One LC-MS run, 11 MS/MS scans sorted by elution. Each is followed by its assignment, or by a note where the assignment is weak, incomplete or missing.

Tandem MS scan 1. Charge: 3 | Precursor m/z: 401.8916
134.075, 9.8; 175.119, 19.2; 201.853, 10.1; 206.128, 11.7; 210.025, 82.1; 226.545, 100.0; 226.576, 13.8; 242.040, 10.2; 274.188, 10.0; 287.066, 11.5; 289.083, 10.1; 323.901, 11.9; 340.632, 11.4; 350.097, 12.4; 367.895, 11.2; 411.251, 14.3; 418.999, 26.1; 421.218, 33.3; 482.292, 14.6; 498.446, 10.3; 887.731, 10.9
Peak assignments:
175.12	y1+ +R
274.19	y2+ +V
411.25	y3+ +H
206.13	y3++
482.29	y4+ +A
421.22	b3+ +RTY
What it could be:
1. RTYLSTAHVR 99%
Species: Fervidobacterium gondwanense
Residues the ladder does not order: R1-Y3, L4-T6

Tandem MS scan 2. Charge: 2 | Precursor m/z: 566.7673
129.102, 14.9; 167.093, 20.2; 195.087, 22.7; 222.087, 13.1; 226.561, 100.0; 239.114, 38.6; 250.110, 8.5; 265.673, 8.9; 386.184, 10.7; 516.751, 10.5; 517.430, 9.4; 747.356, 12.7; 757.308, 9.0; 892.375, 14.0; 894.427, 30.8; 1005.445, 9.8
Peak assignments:
747.36	y6+
894.43	y7+ +F
239.11	b2+ +TH
386.18	b3+ +F
129.10	y1-H2O+
What it could be:
1. THFIEDNEK 90%
Species: Fervidobacterium gondwanense
Residues the ladder does not order: T1-H2, I4-K9

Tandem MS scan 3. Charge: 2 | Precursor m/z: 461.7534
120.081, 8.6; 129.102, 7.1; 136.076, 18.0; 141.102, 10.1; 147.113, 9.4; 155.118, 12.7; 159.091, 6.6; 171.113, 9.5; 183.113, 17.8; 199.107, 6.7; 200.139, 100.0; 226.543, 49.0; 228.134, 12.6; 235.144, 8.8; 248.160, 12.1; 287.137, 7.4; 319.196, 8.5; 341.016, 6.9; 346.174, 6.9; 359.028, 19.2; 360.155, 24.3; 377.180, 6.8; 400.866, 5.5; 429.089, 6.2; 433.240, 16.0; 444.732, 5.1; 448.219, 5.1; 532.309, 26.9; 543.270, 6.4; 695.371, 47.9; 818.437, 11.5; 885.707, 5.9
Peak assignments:
147.11	y1+ +K
248.16	y2+ +T
319.20	y3+ +A
433.24	y4+ +N
532.31	y5+ +V
695.37	y6+ +Y
228.13	b2+ +NI
129.10	y1-H2O+
200.14	a2+
287.14	internal NAT
377.18	internal YVN
448.22	internal YVNA
136.08	Imm-Y
What it could be:
1. NIYVNATK 99%
Species: Fervidobacterium gondwanense
Residues the ladder does not order: N1-I2

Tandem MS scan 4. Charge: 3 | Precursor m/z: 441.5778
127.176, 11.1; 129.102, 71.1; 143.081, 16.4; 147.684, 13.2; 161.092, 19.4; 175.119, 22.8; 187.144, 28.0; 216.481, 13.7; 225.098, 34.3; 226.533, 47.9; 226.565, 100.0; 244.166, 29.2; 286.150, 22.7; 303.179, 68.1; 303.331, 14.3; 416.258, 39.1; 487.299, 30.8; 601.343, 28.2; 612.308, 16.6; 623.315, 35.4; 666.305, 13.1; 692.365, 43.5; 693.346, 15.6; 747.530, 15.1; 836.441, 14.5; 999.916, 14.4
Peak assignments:
175.12	y1+ +R
303.18	y2+ +Q
416.26	y3+ +I
487.30	y4+ +A
601.34	y5+ +N
623.32	b6+
286.15	y2-NH3+
129.10	a2+
225.10	internal SH
What it could be:
1. GVSHLEVNAIQR 99%
Species: Fervidobacterium gondwanense
Residues the ladder does not order: G1-E6

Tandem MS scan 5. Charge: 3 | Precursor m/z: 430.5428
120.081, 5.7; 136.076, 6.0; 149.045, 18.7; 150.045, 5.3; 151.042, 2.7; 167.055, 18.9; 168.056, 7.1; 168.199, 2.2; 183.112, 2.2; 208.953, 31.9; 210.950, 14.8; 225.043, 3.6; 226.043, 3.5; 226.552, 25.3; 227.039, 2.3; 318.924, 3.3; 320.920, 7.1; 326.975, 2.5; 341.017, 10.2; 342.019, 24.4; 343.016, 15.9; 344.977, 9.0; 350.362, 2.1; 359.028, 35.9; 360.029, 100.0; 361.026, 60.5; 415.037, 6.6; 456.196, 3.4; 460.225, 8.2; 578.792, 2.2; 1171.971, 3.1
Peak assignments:
460.23	y4+
456.20	b4+
120.08	Imm-F
What it could be:
1. NHGFFQVGNNR 60%

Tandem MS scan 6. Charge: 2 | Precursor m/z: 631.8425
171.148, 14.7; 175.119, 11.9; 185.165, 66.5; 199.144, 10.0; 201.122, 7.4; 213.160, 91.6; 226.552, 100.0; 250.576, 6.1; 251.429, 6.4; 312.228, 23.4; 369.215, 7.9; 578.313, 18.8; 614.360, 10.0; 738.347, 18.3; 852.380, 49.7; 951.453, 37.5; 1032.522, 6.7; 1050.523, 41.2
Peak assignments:
578.31	y6+
738.35	y7+ +C[Carbamidomethyl]
852.38	y8+ +N
951.45	y9+ +V
1050.52	y10+ +V
213.16	b2+ +VL
312.23	b3+ +V
1032.52	y10-H2O+
185.17	a2+
171.15	internal VV-CO
199.14	internal VV
201.12	internal SI
What it could be:
1. VLVVNC[Carbamidomethyl]GSSSIK 90%
Species: Fervidobacterium gondwanense
Residues the ladder does not order: V1-L2, G7-K12

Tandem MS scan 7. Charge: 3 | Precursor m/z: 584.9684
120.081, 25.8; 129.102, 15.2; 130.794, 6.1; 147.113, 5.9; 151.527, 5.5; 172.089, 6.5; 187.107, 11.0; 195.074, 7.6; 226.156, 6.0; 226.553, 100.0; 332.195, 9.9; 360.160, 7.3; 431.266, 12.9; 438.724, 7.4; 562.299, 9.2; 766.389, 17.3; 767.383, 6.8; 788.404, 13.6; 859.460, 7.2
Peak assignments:
147.11	y1+ +K
332.20	y3+ +NA
431.27	y4+ +V
562.30	y5+ +M
766.39	y7+ +GF
788.40	b7+
859.46	b8+ +A
129.10	y1-H2O+
195.07	b2-NH3+
120.08	Imm-F
What it could be:
1. NPKPFFGAQGFMVNAK 90%
Species: Fervidobacterium gondwanense
Residues the ladder does not order: N1-G7, G10-F11, N14-A15

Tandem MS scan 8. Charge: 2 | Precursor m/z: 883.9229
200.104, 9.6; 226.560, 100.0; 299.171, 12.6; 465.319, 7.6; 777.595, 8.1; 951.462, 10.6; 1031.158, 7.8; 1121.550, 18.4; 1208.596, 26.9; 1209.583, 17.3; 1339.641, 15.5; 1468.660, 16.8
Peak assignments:
951.46	y8+
1121.55	y10+ +GL
1208.60	y11+ +S
1339.64	y12+ +M
1468.66	y13+ +E
200.10	b2+ +QA
299.17	b3+ +V
What it could be:
1. QAVEMSGLTFNGIEDR 90%
Species: Fervidobacterium gondwanense
Residues the ladder does not order: Q1-A2, G7-L8, T9-R16

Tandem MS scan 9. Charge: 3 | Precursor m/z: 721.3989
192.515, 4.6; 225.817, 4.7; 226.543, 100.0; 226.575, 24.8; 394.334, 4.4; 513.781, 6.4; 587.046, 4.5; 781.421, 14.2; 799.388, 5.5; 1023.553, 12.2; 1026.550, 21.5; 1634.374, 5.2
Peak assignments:
1026.55	y9+
513.78	y9++
781.42	b8+
1023.55	b10+ +LE
799.39	y7-NH3+
What it could be:
1. NAAKADPLLEIPLQQIDNAK 60%

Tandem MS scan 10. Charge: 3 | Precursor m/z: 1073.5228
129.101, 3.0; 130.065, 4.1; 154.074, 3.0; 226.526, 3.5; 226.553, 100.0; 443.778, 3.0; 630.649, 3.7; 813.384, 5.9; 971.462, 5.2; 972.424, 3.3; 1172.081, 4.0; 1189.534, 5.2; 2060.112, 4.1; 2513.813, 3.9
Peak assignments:
813.38	y6+
971.46	y8+ +AS
1189.53	y10+ +SM
129.10	y1-H2O+
What it could be:
1. KMIDTLFNGLAVEQWSPVSMASPYYNEK 60%

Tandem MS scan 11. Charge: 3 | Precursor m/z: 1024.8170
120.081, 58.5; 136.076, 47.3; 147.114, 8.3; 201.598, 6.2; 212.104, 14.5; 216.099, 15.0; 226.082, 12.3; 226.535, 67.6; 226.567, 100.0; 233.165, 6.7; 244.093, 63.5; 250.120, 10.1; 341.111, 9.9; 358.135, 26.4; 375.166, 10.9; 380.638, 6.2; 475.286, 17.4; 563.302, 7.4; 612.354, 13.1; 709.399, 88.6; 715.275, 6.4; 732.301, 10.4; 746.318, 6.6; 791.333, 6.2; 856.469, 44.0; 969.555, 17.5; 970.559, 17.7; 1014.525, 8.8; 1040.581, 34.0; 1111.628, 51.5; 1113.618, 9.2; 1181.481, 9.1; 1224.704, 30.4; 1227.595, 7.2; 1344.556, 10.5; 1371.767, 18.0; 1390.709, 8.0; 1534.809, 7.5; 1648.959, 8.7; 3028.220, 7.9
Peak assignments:
147.11	y1+ +K
475.29	y4+ +SQL
612.35	y5+ +H
709.40	y6+ +P
856.47	y7+ +F
969.56	y8+ +L
1040.58	y9+ +A
1111.63	y10+ +A
1224.70	y11+ +L
1371.77	y12+ +F
244.09	b2+ +NE
358.14	b3+ +N
732.30	b6+ +PNY
226.08	b2-H2O+
341.11	b3-NH3+
715.28	b6-NH3+
216.10	a2+
212.10	internal NP
375.17	internal PNY
120.08	Imm-F
136.08	Imm-Y
970.56	y8+ M+1
What it could be:
1. NENPNYTGEEEFNYFLAALFPHSQLK 99%
Species: Fervidobacterium gondwanense
Residues the ladder does not order: N1-E2, P4-Y6, T7-Y14, S23-L25

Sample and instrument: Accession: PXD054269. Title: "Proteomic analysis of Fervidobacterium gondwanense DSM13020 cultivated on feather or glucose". The sample originates from Fervidobacterium gondwanense DSM 13020. Proteins extracted by bead-beating, short SDS-PAGE migration, single band excised, cysteine alkylation, trypsin digestion; peptides analysed on Orbitrap Exploris 480 in data-dependent mode; spectral counting quantification. Sample conditions: strain: DSM 13020; genome: CP126501. Enzyme used for proteolysis: trypsin. Acquisition instrument: Orbitrap Exploris 480.